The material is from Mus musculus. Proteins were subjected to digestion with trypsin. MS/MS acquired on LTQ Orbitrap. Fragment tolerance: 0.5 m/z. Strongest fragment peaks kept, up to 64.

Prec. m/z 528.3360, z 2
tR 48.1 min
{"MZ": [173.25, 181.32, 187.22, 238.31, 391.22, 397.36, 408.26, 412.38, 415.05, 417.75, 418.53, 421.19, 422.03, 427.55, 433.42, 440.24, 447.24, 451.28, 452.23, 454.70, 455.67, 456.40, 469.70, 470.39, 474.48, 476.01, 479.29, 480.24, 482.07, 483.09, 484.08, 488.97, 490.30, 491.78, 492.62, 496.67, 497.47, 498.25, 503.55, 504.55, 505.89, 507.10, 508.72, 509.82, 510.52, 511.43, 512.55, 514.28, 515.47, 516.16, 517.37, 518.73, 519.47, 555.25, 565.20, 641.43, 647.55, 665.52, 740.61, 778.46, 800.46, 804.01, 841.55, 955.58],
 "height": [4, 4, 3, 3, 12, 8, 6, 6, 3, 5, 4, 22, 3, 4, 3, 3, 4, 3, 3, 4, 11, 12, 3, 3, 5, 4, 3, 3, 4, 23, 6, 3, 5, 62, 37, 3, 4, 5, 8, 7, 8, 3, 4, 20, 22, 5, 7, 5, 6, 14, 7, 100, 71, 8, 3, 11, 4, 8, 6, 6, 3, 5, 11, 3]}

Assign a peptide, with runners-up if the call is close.
TLTVLHPLR[Label:13C(6)], probability 95%

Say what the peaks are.
181.32 is y1, 391.22 is y3, 641.43 is y5, 740.61 is y6, 841.55 is y7, 421.19 is y7++, 665.52 is b6, 397.36 is b4-H2O, 647.55 is b6-H2O, 187.22 is a2, 519.47 is p-H2O++

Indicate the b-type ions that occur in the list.
b6.